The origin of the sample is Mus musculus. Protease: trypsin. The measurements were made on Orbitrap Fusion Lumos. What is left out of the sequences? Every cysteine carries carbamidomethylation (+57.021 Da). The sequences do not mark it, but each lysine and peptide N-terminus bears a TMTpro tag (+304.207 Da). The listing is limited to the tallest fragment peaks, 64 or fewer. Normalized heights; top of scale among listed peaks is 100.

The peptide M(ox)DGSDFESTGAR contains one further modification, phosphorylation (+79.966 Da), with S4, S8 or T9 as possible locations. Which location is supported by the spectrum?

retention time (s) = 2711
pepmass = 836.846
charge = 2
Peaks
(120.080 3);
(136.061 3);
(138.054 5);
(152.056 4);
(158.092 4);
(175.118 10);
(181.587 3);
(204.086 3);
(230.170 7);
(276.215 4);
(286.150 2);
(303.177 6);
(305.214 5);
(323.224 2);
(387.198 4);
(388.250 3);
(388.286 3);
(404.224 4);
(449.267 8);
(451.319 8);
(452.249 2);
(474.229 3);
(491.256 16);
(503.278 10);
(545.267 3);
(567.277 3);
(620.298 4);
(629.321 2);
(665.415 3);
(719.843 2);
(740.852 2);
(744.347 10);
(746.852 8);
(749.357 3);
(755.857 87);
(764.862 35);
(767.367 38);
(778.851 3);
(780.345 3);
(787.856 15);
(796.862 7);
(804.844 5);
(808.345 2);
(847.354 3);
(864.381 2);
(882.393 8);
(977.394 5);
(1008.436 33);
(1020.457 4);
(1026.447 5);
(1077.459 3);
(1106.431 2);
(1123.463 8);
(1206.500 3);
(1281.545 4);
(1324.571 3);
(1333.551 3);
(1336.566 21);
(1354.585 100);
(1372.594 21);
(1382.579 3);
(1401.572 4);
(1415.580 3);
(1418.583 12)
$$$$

M(ox)DGS(ph)DFESTGAR, with S4 as the site. It is S4, and not S8, that fits y5 at 491.256, y7 at 767.367 and y8 at 882.393. y5 at 491.256, y7 at 767.367 and y8 at 882.393 can be matched with the modification on S4, but not with it on T9.

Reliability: firm
Interpreted peaks: 120.080: F immonium, 158.092: y1-NH3, 175.118: y1, 286.150: y3-NH3, 303.177: y3, 305.214: cleaved tag, 387.198: y4-NH3, 404.224: y4, 452.249: b1, 474.229: y5-NH3, 491.256: y5, 503.278: b2-CH4SO, 567.277: b2, 620.298: y6, 749.357: y7-H2O, 767.367: y7, 787.856: precursor-H3PO4^2+, 804.844: precursor-CH4SO^2+, 808.345: b5-H3PO4, 864.381: y8-H2O, 882.393: y8, 1008.436: y10-H3PO4, 1123.463: y11-H3PO4